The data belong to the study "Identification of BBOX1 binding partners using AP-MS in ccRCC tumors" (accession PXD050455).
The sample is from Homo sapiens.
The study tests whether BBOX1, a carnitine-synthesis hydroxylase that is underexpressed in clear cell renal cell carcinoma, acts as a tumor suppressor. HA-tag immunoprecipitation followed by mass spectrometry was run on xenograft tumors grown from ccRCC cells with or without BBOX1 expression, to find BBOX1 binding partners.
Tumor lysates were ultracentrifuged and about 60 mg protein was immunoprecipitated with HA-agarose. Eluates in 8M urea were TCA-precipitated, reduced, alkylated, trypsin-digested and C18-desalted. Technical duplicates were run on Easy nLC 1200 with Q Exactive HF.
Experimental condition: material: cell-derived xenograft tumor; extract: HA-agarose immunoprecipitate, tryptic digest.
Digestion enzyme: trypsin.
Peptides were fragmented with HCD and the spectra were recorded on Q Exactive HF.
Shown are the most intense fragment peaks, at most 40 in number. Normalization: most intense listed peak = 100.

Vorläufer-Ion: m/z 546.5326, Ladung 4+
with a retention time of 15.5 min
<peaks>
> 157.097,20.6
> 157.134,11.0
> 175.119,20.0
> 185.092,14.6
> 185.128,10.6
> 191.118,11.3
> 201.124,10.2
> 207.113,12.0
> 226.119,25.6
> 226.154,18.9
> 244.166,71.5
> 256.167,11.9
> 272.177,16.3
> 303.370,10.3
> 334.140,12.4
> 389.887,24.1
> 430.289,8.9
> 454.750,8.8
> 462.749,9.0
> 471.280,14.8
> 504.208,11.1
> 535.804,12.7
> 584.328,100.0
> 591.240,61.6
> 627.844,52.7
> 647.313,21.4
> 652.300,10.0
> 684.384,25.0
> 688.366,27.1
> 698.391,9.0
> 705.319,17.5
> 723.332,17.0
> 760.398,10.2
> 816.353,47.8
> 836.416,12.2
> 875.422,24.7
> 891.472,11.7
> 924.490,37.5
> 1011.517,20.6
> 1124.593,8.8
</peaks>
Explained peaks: 244.17 y2 +PK, 471.28 y9^2, 535.80 y10^2 +E, 584.33 y11^2 +P, 389.89 y11^3, 627.84 y12^2 +S, 684.38 y13^2 +L, 185.09 b2 +SP, 591.24 b6, 816.35 b8 +PQ, 226.15 y2-18, 157.10 a2, 201.12 internal LS, 226.12 internal PQ, 504.21 internal PSFGD
Sequences that fit: {"SPSFGDPQLSPEARPSTGKPK": "90%"}
Modifications: none; Molecular formula: C95H151N27O32; Precursor error: -0.3 ppm; Share of listed intensity explained: 58%; Neutral mass: 2182.101 Da; Residues whose order the peaks leave open: S1-P2, S3-D6, P7-Q8, A13-K19, P20-K21